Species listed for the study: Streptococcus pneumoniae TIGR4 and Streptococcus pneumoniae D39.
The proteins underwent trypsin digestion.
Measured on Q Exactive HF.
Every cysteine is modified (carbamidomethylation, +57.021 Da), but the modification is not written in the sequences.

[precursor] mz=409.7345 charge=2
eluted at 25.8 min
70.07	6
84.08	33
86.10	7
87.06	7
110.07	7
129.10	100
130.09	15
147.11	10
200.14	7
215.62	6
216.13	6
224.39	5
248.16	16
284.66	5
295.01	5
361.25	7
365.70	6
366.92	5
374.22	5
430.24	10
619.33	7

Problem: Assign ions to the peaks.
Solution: 147.11 = y(1), 248.16 = y(2), 361.25 = y(3), 619.33 = y(5), 374.22 = y(6)^2+, 200.14 = b(2), 129.10 = y(1)-18, 365.70 = y(6)-17^2+, 84.08 = immonium K-17, 86.10 = immonium L/I

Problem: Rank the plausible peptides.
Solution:
1. AKEELTK: 98%